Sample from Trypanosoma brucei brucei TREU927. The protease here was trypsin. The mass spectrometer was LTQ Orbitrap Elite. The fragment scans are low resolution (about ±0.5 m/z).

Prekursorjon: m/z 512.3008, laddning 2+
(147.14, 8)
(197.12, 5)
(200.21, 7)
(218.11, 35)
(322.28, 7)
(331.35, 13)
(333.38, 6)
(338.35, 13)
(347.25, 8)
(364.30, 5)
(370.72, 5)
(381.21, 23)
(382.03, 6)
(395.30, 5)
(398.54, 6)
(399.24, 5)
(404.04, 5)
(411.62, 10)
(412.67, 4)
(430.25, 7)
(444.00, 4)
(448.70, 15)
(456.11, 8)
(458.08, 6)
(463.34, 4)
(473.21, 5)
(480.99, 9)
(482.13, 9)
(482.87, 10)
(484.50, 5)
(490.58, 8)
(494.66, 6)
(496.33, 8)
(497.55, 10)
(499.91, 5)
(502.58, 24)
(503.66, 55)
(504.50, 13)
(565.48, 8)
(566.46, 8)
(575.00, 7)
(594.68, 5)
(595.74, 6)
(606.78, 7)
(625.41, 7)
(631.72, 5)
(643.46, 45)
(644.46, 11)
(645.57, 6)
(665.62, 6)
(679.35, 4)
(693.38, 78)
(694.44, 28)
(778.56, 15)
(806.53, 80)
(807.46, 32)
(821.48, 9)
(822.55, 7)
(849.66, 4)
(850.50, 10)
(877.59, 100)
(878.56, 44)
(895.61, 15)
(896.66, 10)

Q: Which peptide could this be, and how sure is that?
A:
1. [-17.0265]-QLRPSQLAK | very strong

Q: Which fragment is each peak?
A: 147.14 y1; 197.12 a2; 200.21 y2-H2O; 218.11 y2; 322.28 y6++; 331.35 y3; 364.30 b3-NH3; 381.21 b3; 382.03 b3 M+1; 503.66 precursor-H2O++; 565.48 b5; 625.41 y6-H2O; 643.46 y6; 644.46 y6 M+1; 693.38 b6; 694.44 b6 M+1; 778.56 a7; 806.53 b7; 807.46 b7 M+1; 877.59 b8; 878.56 b8 M+1; 895.61 y8-NH3; 896.66 y8-NH3 M+1